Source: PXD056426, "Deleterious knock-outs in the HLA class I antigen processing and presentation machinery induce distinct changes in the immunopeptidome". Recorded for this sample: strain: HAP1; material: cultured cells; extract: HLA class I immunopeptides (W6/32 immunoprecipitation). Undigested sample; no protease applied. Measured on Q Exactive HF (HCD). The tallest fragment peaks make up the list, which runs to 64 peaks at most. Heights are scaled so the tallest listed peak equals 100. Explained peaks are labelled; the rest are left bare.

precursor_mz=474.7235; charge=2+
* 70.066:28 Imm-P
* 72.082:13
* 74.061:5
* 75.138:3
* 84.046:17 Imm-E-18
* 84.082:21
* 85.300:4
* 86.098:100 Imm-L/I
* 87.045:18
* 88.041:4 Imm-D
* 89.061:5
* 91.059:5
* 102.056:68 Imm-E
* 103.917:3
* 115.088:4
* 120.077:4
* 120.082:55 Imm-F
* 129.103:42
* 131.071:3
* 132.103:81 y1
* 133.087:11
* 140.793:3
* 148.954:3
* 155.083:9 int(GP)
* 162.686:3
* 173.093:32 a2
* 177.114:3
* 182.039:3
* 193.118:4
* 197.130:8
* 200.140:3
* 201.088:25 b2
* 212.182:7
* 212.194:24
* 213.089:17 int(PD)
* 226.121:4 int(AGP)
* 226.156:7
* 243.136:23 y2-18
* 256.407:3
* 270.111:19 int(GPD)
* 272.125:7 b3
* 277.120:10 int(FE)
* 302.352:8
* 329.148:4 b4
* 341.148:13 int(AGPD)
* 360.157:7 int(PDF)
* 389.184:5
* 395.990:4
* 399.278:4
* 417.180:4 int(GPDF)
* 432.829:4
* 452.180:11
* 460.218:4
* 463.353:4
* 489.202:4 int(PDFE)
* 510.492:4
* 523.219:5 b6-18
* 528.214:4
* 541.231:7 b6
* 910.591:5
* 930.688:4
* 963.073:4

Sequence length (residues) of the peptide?
Number of residues: 9.

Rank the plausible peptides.
AEAGPDFEL (confident)